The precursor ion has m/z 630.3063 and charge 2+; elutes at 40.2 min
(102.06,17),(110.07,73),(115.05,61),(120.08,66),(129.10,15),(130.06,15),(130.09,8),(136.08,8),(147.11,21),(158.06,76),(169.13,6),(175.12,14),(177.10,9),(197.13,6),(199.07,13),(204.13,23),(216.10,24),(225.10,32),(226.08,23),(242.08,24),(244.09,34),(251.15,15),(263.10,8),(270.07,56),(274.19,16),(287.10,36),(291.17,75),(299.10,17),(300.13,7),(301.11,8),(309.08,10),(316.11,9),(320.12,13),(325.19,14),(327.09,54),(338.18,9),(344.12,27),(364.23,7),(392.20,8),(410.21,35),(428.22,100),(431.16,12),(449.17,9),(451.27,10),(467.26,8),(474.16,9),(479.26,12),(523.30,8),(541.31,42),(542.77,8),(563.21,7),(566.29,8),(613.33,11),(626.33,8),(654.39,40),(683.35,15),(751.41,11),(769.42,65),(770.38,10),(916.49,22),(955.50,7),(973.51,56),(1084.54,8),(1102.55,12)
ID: [Carbamyl]-NEGFDLLHSGK (almost certain)
Molecular formula: C54H82N16O19
Calculated monoisotopic mass: 1258.5942 Da
Cleavages seen: 10 of 10
Precursor neutral mass: 1258.598 Da
Stretches of unproven order: none
Fragment annotation:
(102.06,17) [imm E],(110.07,73) [imm H],(115.05,61) [?],(120.08,66) [imm F],(129.10,15) [y1-H2O],(130.06,15) [a1],(130.09,8) [y1-NH3],(136.08,8) [?],(147.11,21) [y1],(158.06,76) [b1],(169.13,6) [?],(175.12,14) [?],(177.10,9) [?],(197.13,6) [?],(199.07,13) [?],(204.13,23) [y2],(216.10,24) [?],(225.10,32) [internal-HS],(226.08,23) [?],(242.08,24) [?],(244.09,34) [?],(251.15,15) [internal-LH],(263.10,8) [internal-FD],(270.07,56) [b2-NH3],(274.19,16) [?],(287.10,36) [b2],(291.17,75) [y3],(299.10,17) [?],(300.13,7) [?],(301.11,8) [?],(309.08,10) [?],(316.11,9) [?],(320.12,13) [internal-GFD],(325.19,14) [?],(327.09,54) [b3-NH3],(338.18,9) [internal-LHS],(344.12,27) [b3],(364.23,7) [internal-LLH],(392.20,8) [?],(410.21,35) [y4-H2O],(428.22,100) [y4],(431.16,12) [?],(449.17,9) [internal-EGFD],(451.27,10) [internal-LLHS],(467.26,8) [?],(474.16,9) [b4-NH3],(479.26,12) [internal-DLLH],(523.30,8) [y5-H2O],(541.31,42) [y5],(542.77,8) [y10-H2O^2],(563.21,7) [?],(566.29,8) [?],(613.33,11) [?],(626.33,8) [?],(654.39,40) [y6],(683.35,15) [?],(751.41,11) [y7-H2O],(769.42,65) [y7],(770.38,10) [?],(916.49,22) [y8],(955.50,7) [y9-H2O],(973.51,56) [y9],(1084.54,8) [y10-H2O],(1102.55,12) [y10]

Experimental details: The sample was obtained from Homo sapiens. Conditions of this sample: clinical group: histologically normal; time: adult; material: lung; extract: basic reversed-phase peptide fractionation; method: basic reversed-phase fractionation, LTQ Orbitrap Velos; fraction: 04. The spectra were recorded with HCD fragmentation.